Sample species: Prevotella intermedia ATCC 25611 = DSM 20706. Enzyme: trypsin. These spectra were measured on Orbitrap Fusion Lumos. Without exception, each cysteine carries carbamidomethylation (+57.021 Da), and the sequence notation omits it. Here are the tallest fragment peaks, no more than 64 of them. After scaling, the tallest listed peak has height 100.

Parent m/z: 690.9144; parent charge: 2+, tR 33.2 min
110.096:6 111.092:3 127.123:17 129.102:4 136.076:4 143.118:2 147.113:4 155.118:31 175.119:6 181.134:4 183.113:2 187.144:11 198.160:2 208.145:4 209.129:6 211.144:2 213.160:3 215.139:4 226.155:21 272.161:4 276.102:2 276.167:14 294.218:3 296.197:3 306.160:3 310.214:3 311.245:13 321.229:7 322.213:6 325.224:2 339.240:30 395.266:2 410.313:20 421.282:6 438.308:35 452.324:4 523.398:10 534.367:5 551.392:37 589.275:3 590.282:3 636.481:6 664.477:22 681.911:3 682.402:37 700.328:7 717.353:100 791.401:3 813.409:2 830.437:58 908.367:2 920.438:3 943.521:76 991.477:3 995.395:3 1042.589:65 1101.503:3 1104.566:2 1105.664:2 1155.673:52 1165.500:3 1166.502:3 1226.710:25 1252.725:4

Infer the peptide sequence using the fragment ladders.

Precursor m/z 690.9144 at 2+ works out to 1379.814 Da neutral mass.

Here is the y series, read from the C-terminus and starting from water plus a proton (19.018):
y1 175.119: +156.101 = R
y2 276.167: +101.048 = T
y? 717.353: +441.186 = unidentified residues
y? 830.437: +113.084 = L/I
y? 943.521: +113.084 = L/I
y? 1042.589: +99.068 = V
y? 1155.673: +113.084 = L/I
y? 1226.710: +71.037 = A
Beyond the last y ion, up to the whole peptide (MH+): 154.11 = K with the terminal +26.02

Take a proton (1.007) as the start and read the b series from the N-terminus:
b1 155.118: +154.111 = K with the terminal +26.02
b2 226.155: +71.037 = A
b3 339.240: +113.085 = L/I
b4 438.308: +99.068 = V
b5 551.392: +113.084 = L/I
b6 664.477: +113.085 = L/I
b? 1105.664: +441.187 = unidentified residues
Last b ion to whole peptide (MH+, less water): 257.15 = possibly E + K, or R + T

The steps fix [Delta:H(2)C(2)]-KALVLL(441.187 Da)TR, where a mass stands for residues that they leave open. Each L may be isoleucine.

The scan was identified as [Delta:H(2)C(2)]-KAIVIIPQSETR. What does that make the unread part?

PQSE weighs 441.186, for the gap of 441.187.
Calculated mass 1379.814 Da; observed 1379.814 Da.

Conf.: probable
Matched peaks: 175.119 (y1), 276.167 (y2), 717.353 (y6), 830.437 (y7), 943.521 (y8), 1042.589 (y9), 1155.673 (y10), 1226.710 (y11), 155.118 (b1), 226.155 (b2), 339.240 (b3), 438.308 (b4), 551.392 (b5), 664.477 (b6), 1105.664 (b10), 700.328 (y6-NH3), 813.409 (y7-NH3), 208.145 (b2-H2O), 209.129 (b2-NH3), 321.229 (b3-H2O), 322.213 (b3-NH3), 421.282 (b4-NH3), 534.367 (b5-NH3), 127.123 (a1), 198.160 (a2), 311.245 (a3), 410.313 (a4), 523.398 (a5), 636.481 (a6), 681.911 (p-H2O²⁺), 682.402 (p-NH3²⁺), 211.144 (internal-IP), 213.160 (internal-IV)